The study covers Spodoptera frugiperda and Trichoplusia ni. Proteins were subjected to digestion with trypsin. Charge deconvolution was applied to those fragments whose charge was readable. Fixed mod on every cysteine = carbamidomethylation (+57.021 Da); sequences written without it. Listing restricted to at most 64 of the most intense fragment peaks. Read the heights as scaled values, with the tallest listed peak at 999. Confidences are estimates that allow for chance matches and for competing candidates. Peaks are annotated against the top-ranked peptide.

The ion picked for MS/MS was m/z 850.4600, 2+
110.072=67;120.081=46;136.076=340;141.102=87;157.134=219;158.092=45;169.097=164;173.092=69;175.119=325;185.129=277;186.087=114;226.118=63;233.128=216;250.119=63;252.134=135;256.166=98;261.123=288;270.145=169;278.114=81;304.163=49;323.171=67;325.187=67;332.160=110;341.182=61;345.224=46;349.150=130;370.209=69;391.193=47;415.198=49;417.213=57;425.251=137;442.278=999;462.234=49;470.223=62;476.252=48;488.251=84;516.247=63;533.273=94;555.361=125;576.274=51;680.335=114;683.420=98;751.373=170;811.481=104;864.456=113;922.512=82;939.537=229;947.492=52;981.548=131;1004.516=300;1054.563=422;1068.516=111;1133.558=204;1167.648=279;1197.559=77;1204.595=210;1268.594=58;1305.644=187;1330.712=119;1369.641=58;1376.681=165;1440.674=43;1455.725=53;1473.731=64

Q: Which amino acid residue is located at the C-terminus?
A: Arginine, symbol R.

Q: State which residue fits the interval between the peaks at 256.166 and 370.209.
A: The difference is 114.043, which corresponds to asparagine (N), residue mass 114.043.

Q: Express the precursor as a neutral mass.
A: It is 1698.905 Da, since (m/z − 1.00728) × 2 gives that value.

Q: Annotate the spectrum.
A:
175.119,y1
345.224,y3
442.278,y4
555.361,y5
683.420,y6
811.481,y7
939.537,y8
1054.563,y9
1167.648,y10
1330.712,y11
185.129,b2
256.166,b3
370.209,b4
533.273,b5
158.092,y1-NH3
425.251,y4-NH3
922.512,y8-NH3
516.247,b5-NH3
157.134,a2
186.087,int(AN)
250.119,int(NY-CO)
278.114,int(NY)
349.150,int(ANY)
462.234,int(LANY)
136.076,immonium Y

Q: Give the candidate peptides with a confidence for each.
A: ALANYIDQQQIPGLR (0.99)

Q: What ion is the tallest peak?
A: m/z 442.278: y4, the last 4 residues (PGLR), charge 1+.

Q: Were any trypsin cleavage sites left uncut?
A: Missed sites: 0.

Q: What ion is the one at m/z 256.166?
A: Ion: b3. m/z: 256.166. Corresponds to the first 3 residues (ALA), charge 1+.

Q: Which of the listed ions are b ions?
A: b2, b3, b4 and b5.